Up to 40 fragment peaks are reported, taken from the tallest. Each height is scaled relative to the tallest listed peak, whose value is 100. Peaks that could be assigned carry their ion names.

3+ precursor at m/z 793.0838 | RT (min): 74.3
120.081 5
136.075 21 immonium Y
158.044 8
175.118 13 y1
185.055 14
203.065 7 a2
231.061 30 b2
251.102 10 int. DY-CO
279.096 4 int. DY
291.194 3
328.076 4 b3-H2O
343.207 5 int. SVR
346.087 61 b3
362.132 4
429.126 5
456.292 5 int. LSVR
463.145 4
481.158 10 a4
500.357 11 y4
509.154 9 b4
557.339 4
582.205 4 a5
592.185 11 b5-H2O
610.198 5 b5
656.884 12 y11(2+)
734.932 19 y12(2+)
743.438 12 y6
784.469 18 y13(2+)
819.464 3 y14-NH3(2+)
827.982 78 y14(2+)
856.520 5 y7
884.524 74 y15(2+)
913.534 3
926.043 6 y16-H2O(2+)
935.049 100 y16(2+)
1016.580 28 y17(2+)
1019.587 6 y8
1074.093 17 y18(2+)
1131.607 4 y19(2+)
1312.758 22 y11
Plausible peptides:
#1 N(+0.98)DDYTLSVRPPVYLNEVILR, near certain, 98%
Error: -1.2 ppm | Share of listed intensity explained: 92% | Bond coverage: 14 of 19 | Neutral mass: 2376.230 Da | Order not shown by the fragments: P10-V12, N15-E16, V17-L19

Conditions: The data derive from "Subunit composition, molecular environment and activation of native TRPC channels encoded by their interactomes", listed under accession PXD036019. The study's record names Mus musculus and Rattus norvegicus. Experimental condition: material: brain plasma membrane-enriched fraction; genotype: TRPC1 knockout; treatment: affinity purification with anti-TRPC1 antibodies (1A+1B); extract: solubilised in ComplexioLyte CL-91. Protease used: trypsin.